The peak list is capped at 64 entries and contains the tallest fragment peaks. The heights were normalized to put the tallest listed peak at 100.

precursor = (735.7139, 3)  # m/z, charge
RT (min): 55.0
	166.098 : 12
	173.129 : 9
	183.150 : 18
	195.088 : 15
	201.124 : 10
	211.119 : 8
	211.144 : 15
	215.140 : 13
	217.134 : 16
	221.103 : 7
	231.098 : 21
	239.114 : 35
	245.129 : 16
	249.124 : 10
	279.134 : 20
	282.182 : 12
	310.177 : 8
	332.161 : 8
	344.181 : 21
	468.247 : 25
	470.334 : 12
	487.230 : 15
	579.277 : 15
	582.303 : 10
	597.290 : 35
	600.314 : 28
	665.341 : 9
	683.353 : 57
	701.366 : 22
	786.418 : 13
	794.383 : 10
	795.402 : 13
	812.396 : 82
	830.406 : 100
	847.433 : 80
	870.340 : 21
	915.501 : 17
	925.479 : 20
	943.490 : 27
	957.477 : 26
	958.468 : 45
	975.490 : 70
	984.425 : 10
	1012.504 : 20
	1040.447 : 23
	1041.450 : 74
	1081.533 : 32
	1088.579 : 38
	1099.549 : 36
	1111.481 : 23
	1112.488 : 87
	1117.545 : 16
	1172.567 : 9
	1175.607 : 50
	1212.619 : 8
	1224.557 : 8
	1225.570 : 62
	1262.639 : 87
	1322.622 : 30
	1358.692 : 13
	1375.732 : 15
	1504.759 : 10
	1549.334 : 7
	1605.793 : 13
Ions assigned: 830.41: b7; 1262.64: y11; 812.40: b7-H2O; 847.43: y7; 975.49: y8; 683.35: b6-H2O; 1175.61: y10; 958.47: y8-NH3; 1088.58: y9; 1099.55: b10-H2O; 597.29: y5; 239.11: b2; 600.31: b5; 943.49: b8; 957.48: y8-H2O; 468.25: y4; 701.37: b6; 344.18: internal LTE; 231.10: internal TE; 1012.50: b9-H2O; 925.48: b8-H2O; 915.50: a8; 1117.55: b10; 1375.73: y12; 487.23: b4; 579.28: y5-H2O; 215.14: internal LT; 1358.69: b12; 582.30: b5-H2O; 201.12: internal LS; 249.12: internal TF; 1504.76: y13; 173.13: internal LS-CO; 1212.62: b11-H2O; 310.18: y2; 211.12: a2; 221.10: b2-H2O
Best candidate: HTTFLTELSSIQIHEGTYK [almost certain]
Mods: none; Elemental formula: C99H153N25O32; Theoretical neutral mass: 2204.1113 Da; Precursor error: +3.9 ppm; Intensity explained: 65%; Protein match: Phosphoribosylformylglycinamidine synthase (FUT82_14720, A0AAE6M7T7); Measured neutral mass: 2204.120 Da

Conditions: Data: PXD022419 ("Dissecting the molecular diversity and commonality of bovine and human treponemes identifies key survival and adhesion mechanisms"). The digest was prepared with trypsin. Instrument = Q Exactive.